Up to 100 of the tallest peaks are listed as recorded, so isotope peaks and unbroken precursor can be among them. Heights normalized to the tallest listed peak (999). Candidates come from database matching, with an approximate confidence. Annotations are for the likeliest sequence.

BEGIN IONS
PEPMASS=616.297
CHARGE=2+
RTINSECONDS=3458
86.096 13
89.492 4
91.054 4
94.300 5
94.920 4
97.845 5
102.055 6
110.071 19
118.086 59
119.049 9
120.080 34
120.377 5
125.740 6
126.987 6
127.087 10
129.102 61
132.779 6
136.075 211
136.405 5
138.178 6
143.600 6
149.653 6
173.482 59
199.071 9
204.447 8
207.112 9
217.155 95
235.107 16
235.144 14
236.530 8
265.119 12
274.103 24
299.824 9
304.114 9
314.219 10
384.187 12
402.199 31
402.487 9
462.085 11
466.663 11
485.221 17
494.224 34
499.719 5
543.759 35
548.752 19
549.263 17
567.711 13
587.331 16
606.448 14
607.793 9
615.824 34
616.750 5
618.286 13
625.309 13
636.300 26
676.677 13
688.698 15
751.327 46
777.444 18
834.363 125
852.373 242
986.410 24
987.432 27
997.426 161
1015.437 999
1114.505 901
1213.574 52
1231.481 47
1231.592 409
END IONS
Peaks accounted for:
ion	m/z
y1 +V	118.086
y2 +V	217.155
b4	402.199
b5 +F	549.263
b6 +S	636.300
b7 +D	751.327
b8 +T	852.373
b9 +Y	1015.437
b10 +V	1114.505
b4-H2O	384.187
b6-H2O	618.286
b8-H2O	834.363
b9-H2O	997.426
b10-H2O²⁺	548.752
p	1231.592
internal FS-CO	207.112
internal FS	235.107
internal TY	265.119
internal SAD	274.103
internal SDT	304.114
imm(F)	120.080
imm(Y)	136.075
Proposed peptide: KSADFSDTYVV
Confidence in the match: high
Mods: none
Chemical formula: C55H82N12O20
Monoisotopic mass: 1230.5768 Da
Intensity explained: 83%
Bonds covered: 7 of 10
Species: Homo sapiens

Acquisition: The sample is from Homo sapiens. Conditions of this sample: run type: fraction series; strain: SK-N-MC expressing HLA-A*02:01; material: cells; health: Ewing sarcoma; treatment: untreated; extract: HLA class I peptides (bb7.2 immunoprecipitation); fraction: 9. Protease digestion: not performed. The mass spectrometer was Orbitrap Fusion.